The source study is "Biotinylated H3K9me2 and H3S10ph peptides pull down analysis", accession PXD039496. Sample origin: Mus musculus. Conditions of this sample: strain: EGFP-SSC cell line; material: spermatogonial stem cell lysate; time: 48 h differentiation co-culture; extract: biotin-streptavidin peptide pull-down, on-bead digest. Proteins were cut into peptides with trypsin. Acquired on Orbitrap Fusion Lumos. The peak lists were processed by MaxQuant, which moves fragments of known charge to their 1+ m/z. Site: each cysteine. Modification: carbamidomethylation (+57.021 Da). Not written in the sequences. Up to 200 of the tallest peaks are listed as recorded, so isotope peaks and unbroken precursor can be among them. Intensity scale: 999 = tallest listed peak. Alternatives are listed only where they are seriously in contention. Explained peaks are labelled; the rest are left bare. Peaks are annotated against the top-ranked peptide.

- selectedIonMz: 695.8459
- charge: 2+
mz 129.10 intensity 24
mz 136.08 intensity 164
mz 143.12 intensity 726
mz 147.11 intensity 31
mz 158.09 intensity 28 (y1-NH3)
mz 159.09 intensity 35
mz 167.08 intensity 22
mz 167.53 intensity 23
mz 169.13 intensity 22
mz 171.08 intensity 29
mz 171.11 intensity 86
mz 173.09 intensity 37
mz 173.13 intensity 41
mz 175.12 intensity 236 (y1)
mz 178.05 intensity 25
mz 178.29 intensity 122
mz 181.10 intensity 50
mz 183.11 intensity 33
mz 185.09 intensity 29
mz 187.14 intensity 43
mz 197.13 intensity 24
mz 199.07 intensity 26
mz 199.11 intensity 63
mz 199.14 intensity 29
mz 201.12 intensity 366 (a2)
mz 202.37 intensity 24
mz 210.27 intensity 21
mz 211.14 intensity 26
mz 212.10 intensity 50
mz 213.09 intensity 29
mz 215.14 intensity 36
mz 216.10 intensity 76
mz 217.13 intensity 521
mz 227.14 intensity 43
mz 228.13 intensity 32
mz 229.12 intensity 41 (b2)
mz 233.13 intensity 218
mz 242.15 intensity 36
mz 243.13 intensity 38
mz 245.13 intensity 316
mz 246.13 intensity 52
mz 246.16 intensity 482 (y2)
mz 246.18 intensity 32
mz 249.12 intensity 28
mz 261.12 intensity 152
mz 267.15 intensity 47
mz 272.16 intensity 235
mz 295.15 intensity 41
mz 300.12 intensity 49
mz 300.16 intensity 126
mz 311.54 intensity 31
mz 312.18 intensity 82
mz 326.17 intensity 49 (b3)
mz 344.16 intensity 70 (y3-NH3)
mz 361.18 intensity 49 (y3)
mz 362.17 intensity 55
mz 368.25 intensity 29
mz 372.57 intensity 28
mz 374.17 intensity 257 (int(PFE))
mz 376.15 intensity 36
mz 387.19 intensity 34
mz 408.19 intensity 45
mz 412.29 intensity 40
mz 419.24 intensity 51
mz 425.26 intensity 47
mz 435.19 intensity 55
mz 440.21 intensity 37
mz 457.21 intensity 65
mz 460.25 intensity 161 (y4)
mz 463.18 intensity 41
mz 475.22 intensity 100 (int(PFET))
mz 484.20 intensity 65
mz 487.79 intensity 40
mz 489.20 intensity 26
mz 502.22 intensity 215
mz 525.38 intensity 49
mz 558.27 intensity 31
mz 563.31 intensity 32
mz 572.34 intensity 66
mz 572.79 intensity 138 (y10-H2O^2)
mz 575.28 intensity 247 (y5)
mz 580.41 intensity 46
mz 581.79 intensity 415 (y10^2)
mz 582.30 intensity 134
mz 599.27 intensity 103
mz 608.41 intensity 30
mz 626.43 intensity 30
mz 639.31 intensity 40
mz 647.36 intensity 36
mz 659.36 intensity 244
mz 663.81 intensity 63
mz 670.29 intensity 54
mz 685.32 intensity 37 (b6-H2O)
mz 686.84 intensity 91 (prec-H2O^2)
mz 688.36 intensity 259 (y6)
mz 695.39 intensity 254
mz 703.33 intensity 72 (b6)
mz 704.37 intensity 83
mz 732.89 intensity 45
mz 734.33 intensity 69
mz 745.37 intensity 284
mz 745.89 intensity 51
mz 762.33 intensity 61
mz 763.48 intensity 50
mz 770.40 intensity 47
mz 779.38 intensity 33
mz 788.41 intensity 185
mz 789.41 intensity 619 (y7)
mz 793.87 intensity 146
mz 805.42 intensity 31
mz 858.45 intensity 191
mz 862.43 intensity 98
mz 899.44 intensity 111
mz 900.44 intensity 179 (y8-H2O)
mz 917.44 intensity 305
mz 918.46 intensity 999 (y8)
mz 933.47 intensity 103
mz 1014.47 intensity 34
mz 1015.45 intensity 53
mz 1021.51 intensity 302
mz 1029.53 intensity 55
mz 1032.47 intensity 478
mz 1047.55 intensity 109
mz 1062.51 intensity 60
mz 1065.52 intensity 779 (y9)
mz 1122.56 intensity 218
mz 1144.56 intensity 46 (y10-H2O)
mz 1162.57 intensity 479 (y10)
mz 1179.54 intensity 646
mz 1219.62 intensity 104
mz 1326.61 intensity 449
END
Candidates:
  DLPFETLDVDAR	confident
PTMs: none; Elemental formula: C61H95N15O22; Precursor mass error: -0.3 ppm; Explained intensity: 37%; Backbone bonds with an ion: 10 of 11; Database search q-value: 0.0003; Protein: Large ribosomal subunit protein mL39 (Mrpl39, Q9JKF7); Location: 210-221; Species: Mus musculus; Observed mass: 1389.677 Da; Order not shown by the fragments: D1-L2